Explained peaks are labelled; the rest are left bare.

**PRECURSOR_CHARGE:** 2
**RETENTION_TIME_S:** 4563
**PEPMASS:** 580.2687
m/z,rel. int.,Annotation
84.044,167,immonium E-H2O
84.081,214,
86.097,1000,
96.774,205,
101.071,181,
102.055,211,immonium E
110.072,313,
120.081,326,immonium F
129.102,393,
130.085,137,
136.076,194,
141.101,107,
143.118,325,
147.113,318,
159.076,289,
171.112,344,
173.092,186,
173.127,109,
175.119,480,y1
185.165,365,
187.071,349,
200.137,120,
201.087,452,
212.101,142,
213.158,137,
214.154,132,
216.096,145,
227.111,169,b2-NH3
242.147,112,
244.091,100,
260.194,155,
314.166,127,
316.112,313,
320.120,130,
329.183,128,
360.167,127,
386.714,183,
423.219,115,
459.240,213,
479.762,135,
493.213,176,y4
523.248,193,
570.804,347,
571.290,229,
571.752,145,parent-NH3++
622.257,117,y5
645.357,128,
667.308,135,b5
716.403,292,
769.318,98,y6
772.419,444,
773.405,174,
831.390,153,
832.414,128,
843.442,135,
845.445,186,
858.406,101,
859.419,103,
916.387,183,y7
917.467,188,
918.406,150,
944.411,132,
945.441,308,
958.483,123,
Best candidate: SRFFESC[Carbamidomethyl]AR, 0.90
Chemical formula: C49H74N16O15S | Monoisotopic mass: 1158.5240 Da | Error: -1.0 ppm | Backbone bonds with an ion: 5 of 8 | Precursor neutral mass: 1158.523 Da | Stretches of unproven order: S1-R2, S6-A8

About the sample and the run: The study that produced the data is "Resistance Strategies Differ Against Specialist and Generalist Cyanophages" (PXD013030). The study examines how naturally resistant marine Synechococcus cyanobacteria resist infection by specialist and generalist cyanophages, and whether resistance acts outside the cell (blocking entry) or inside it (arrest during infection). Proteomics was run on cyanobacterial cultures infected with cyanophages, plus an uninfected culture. Protein cleavage by trypsin. The fragmentation method was HCD, and the measurements were made on Q Exactive.